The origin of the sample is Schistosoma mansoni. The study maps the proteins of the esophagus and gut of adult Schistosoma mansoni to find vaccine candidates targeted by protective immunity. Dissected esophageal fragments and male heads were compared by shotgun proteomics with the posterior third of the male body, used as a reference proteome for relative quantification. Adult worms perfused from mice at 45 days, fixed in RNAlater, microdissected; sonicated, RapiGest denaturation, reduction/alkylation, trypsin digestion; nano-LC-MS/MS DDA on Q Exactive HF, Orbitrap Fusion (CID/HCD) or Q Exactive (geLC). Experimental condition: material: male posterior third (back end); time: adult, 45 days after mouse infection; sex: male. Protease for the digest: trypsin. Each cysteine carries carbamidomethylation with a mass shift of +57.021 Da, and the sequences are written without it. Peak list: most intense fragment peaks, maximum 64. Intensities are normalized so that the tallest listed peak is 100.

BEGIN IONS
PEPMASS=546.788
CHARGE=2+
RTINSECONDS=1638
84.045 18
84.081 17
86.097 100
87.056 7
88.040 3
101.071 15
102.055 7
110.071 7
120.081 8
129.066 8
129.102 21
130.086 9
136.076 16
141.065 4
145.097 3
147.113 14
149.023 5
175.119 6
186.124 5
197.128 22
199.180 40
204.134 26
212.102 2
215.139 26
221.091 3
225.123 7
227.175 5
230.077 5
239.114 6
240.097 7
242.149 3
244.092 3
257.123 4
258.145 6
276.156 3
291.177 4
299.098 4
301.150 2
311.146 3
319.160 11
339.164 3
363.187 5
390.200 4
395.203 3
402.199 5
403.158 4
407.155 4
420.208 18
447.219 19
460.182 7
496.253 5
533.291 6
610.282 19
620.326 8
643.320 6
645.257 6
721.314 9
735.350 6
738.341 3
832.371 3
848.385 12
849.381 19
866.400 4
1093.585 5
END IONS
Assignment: LIQQYGADGK
Match confidence: very high, 99%
Other possibilities: none found
Modifications: none | Theoretical neutral mass: 1091.5611 Da | Share of listed intensity explained: 64% | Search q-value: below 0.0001 | Species: Schistosoma mansoni | Precursor neutral mass: 1091.561 Da | Order not fixed by the main ion series: none
Fragment assignments: Imm-Q-NH3 84.045, Imm-K-NH3 84.081, Imm-L/I 86.097, Imm-D 88.040, Imm-Q 101.071, int. GA 129.066, y1-H2O 129.102, y1-NH3 130.086, Imm-Y 136.076, y1 147.113, y2-H2O 186.124, a2 199.180, y2 204.134, int. YG 221.091, b2 227.175, int. IQ 242.149, int. GAD 244.092, int. QQ 257.123, y3-H2O 301.150, y3 319.160, y4 390.200, int. YGAD 407.155, y5 447.219, y6 610.282, y7-NH3 721.314, y7 738.341, y8-H2O 848.385, y8-NH3 849.381, y8 866.400
Probable second peptide in the scan: ELNDSLGSEK (2+), giving y2 276.156, y3 363.187, y4 420.208, y5 533.291, y6 620.326, y7 735.350